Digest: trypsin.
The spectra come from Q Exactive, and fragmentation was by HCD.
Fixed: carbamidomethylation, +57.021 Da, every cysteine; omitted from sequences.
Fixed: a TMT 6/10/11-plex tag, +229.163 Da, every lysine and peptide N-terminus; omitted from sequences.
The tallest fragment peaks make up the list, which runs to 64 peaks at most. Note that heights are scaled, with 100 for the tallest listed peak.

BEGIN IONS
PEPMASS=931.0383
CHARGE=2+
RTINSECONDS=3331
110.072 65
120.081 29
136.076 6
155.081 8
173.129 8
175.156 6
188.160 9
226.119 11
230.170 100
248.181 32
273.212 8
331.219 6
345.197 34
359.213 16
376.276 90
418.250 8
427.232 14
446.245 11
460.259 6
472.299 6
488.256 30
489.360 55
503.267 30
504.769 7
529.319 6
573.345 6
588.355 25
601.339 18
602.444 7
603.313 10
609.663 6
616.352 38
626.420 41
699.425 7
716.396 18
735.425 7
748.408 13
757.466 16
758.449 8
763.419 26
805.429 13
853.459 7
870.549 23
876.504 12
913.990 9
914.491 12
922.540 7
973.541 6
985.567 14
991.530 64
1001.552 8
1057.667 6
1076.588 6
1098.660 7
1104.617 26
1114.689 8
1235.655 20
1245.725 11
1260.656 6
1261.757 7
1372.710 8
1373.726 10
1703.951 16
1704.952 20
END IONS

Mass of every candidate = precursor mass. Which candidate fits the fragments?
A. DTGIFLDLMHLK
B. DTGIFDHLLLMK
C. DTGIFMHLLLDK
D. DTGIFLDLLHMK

DTGIFLDLMHLK, listed as A. b and y ions that find a matching peak: 18 for A, 8 for B, 8 for C and 14 for D.

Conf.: 99%
Assigned peaks: [(230.170, "cleaved tag"), (376.276, "y1"), (110.072, "immonium H"), (991.530, "b7"), (489.360, "y2"), (626.420, "y3"), (616.352, "b4"), (345.197, "b1"), (503.267, "b3"), (120.081, "immonium F"), (763.419, "b5"), (1104.617, "b8"), (588.355, "a4"), (870.549, "y5"), (1235.655, "b9"), (757.466, "y4"), (985.567, "y6"), (876.504, "b6"), (446.245, "b2"), (1245.725, "y8"), (1372.710, "b10"), (418.250, "a2"), (1098.660, "y7"), (735.425, "a5")]